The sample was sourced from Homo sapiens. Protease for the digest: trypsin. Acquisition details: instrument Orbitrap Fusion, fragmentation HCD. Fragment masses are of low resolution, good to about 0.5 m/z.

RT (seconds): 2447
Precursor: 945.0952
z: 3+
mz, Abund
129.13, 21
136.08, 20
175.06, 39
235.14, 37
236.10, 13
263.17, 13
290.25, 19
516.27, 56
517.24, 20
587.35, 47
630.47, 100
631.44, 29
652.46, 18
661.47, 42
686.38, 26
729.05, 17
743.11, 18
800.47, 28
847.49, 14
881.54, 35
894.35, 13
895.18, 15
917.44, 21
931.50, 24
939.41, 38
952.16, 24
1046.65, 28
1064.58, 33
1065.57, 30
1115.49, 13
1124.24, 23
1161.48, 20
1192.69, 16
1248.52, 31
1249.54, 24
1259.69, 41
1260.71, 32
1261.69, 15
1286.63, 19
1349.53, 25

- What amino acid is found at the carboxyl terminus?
  It is arginine (R).

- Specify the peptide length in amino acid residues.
  Length: 24 residues.

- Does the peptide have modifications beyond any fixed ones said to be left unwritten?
  None.

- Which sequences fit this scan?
  YVSDRPQAFKEYTSDDMNVAPEDR, 0.99

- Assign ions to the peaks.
  y1+ 175.06 | y2+ 290.25 | y4+ 516.27 | y5+ 587.35 | y6+ 686.38 | y7+ 800.47 | y8+ 931.50 | y10+ 1161.48 | y11+ 1248.52 | y12+ 1349.53 | b2+ 263.17 | b8+ 917.44 | b9+ 1064.58 | b10+ 1192.69 | b11++ 661.47 | b12++ 743.11 | b15++ 894.35 | b16++ 952.16 | b19++ 1124.24 | b11-H2O++ 652.46 | a2+ 235.14 | y9+ or b9-H2O+ 1046.65 | b19-NH3++ or b19-H2O++ 1115.49 | precursor-H2O+++ 939.41 | Imm-Y 136.08 | y4+ isotope 517.24 | y11+ isotope 1249.54

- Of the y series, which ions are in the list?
  y1, y2, y4, y5, y6, y7, y8, y10, y11 and y12.

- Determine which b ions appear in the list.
  b2, b8, b9, b10, b11, b12, b15, b16 and b19.

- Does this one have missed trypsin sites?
  The enzyme failed to cut after K10, giving a count of 1.